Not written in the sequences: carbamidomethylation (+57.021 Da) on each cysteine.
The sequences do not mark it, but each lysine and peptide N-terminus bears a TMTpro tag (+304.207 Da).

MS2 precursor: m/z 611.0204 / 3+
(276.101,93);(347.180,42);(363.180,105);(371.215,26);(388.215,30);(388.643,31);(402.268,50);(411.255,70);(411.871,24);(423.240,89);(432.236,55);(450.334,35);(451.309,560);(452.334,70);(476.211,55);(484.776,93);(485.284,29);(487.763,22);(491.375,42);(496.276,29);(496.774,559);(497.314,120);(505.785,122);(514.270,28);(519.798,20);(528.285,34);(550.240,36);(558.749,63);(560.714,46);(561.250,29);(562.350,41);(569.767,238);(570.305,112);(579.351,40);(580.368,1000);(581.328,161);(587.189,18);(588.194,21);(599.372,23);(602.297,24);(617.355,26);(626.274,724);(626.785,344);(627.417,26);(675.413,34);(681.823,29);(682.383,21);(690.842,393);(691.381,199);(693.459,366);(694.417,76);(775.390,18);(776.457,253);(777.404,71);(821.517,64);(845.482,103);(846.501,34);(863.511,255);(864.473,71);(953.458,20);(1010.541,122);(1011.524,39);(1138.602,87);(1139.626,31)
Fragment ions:
y1 +K	451.309
y2 +E	580.368
y3 +L	693.459
y4 +Q	821.517
y4^2+	411.255
y5^2+ +F	484.776
b5	776.457
b6 +S	863.511
b7 +F	1010.541
b8 +Q	1138.602
y2-H2O	562.350
y3-H2O	675.413
y6-NH3^2+	519.798
b6-H2O	845.482
y5^2+ isotope	485.284
Peptide call: SVDGLSFQLEK - firm
PTMs: only the fixed ones
Intensity explained: 40%
Backbone bonds with an ion: 6 of 10
Source protein: Methionine ABC transporter ATP-binding protein (KY5_5632, A0A291QFT4)
Taxon: Streptomyces formicae
Measured neutral mass: 1830.039 Da
Residues the ladder does not order: S1-L5

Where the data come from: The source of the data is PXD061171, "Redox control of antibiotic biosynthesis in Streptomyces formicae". The material is from Streptomyces formicae. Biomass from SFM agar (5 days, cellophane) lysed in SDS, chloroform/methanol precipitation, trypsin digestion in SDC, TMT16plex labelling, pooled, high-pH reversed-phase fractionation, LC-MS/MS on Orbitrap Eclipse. Experimental condition: material: whole-cell biomass; medium: SFM agar; time: 5 days growth. Proteins were cut into peptides with trypsin. MS2 spectra: CID, acquired on Orbitrap Eclipse.